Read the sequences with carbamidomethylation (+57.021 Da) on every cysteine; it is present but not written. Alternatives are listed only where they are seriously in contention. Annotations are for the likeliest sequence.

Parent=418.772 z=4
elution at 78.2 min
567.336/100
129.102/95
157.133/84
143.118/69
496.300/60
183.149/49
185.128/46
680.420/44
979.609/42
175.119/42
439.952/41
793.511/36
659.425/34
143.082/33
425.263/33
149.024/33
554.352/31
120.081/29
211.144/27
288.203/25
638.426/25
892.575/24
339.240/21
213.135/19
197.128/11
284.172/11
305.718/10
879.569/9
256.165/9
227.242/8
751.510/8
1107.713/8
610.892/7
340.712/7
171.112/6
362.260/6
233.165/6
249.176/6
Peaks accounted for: 175.119 y1 +R, 288.203 y2 +L, 425.263 y3 +H, 213.135 y3²⁺, 496.300 y4 +A, 567.336 y5 +A, 284.172 y5²⁺, 680.420 y6 +L, 340.712 y6²⁺, 793.511 y7 +L, 892.575 y8 +V, 979.609 y9 +S, 1107.713 y10 +K, 554.352 y10²⁺, 610.892 y11²⁺ +L, 659.425 y12²⁺ +P, 439.952 y12³⁺, 185.128 b2 +LA, 256.165 b3 +A, 879.569 b9, 157.133 a2, 143.082 internal AA, 143.118 internal AV-CO, 171.112 internal AV, 183.149 internal PL-CO, 197.128 internal VP, 211.144 internal PL, 339.240 internal PLK, 638.426 internal PLKSVL
Top candidate: LAAVPLKSVLLAAHLR, confident
Chemical formula: C78H138N22O18 | Calculated monoisotopic mass: 1671.0559 Da | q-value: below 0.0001 | Species: Myxococcus xanthus | Neutral mass: 1671.059 Da | Order not shown by the fragments: L1-A2

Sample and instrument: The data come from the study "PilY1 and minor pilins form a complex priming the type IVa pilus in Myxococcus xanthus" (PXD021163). The sample was sourced from Myxococcus xanthus DK 1622. Recorded for this sample: strain: DK1622 derivative. Peptides were produced with trypsin as the protease. The instrument in this experiment was Q Exactive.